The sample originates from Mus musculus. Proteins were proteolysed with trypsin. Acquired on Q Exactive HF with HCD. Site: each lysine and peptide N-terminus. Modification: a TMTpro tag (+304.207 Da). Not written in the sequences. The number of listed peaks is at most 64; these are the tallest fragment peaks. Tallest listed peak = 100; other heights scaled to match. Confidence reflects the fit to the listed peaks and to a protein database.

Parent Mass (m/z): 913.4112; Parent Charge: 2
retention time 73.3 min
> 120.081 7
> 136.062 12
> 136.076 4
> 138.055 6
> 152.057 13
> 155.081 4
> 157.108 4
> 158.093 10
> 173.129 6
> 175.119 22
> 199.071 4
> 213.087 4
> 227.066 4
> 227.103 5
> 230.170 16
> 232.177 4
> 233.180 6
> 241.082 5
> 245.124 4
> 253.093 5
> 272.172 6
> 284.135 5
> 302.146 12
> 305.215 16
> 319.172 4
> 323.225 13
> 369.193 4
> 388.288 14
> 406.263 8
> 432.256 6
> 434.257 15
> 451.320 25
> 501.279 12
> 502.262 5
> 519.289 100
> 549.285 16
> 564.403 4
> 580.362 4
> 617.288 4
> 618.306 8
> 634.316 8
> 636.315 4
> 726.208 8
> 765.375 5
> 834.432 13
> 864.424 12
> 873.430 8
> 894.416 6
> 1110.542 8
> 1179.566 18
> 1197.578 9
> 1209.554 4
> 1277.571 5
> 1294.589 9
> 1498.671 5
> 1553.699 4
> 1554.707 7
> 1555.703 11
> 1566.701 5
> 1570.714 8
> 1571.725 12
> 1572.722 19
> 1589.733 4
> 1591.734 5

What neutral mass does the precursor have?
Result 1824.808 Da; calc: (m/z − 1.00728) × 2.

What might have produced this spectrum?
EDS(ph)FESLDSLGSR, almost certain

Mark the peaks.
120.081 immonium F
157.108 y1-H2O
158.093 y1-NH3
175.119 y1
245.124 y2-NH3
302.146 y3-NH3
305.215 tag ion
319.172 y3
406.263 a1
432.256 y4
434.257 b1
501.279 y5-H2O
502.262 y5-NH3
519.289 y5
549.285 b2
617.288 y6-NH3
618.306 b3-H3PO4
634.316 y6
765.375 b4-H3PO4
834.432 y8
864.424 precursor-H3PO4++
894.416 b5-H3PO4
1110.542 y10
1179.566 y11-H3PO4
1209.554 b8-H3PO4
1294.589 y12-H3PO4

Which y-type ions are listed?
y1, y3, y4, y5, y6, y8 and y10.

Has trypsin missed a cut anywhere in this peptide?
No missed sites.

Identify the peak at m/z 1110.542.
The peak at m/z 1110.542 is y10: the last 10 residues (FESLDSLGSR), charge 1+.